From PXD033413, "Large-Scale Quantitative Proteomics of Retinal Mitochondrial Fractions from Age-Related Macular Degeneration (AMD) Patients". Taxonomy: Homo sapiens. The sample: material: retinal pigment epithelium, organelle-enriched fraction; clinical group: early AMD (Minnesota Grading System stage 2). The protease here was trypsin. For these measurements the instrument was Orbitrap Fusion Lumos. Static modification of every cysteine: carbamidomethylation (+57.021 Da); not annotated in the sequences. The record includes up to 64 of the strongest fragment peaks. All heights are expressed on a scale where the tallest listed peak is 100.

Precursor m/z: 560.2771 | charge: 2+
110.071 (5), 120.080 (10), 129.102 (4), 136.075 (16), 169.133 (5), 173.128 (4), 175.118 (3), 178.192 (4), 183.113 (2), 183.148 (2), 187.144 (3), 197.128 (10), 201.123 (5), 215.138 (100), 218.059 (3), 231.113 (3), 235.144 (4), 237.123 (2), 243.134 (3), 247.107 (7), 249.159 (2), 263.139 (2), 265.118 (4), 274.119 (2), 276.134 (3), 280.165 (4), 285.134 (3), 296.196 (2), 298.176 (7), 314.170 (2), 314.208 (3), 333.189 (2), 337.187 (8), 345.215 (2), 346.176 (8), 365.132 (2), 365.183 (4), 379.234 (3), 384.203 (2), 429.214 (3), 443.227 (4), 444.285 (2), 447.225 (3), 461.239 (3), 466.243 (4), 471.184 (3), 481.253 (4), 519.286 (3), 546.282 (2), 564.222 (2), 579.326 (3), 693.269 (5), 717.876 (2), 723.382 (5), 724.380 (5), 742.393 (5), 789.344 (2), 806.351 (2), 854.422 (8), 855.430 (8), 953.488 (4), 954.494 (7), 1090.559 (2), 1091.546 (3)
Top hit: GCFQAEIVPV
Probability: 0.99
Elemental formula: C50H78N12O15S; Calculated mass: 1118.5430 Da; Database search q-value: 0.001; Protein: 3-ketoacyl-CoA thiolase, peroxisomal (ACAA1, P09110); Residues: 217-226; Species: Homo sapiens; Measured neutral mass: 1118.540 Da; Termini: one end was not made by the enzyme
Labelled peaks: 215.138 [y2] | 314.208 [y3] | 218.059 [b2] | 365.132 [b3] | 564.222 [b5] | 693.269 [b6] | 806.351 [b7] | 197.128 [y2-18] | 296.196 [y3-18] | 314.170 [int AEI] | 120.080 [imm. F]